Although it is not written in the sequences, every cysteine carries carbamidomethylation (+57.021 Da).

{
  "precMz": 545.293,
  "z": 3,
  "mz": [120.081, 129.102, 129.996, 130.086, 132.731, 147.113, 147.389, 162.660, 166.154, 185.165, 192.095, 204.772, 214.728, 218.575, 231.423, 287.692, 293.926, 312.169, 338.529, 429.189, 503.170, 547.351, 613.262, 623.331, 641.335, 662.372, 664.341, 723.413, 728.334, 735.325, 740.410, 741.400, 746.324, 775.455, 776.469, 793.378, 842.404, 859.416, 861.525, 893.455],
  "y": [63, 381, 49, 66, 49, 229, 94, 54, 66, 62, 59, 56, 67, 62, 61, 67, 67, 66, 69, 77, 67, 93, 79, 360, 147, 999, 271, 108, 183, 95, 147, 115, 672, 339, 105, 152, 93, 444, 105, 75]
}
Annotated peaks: 147.113 is y1; 662.372 is y6; 775.455 is y7; 859.416 is b8; 129.102 is y1-H2O; 130.086 is y1-NH3
Matches:
#1 KTGEESNLLDVSTLK: 90%
Chemical formula: C69H120N18O27
Monoisotopic mass: 1632.8570 Da
Share of listed intensity explained: 38%
Backbone bonds with an ion: 3 of 14
Source protein: Oxysterol-binding protein (LOC113508929, A0A7E5X5M7)
Protein positions: 622-636
Species: Trichoplusia ni

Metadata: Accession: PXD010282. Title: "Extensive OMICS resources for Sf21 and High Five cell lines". Organisms in this study: Spodoptera frugiperda and Trichoplusia ni. Cleaved with trypsin. Fragment m/z values are singly charged equivalents where a charge could be assigned, and as recorded otherwise.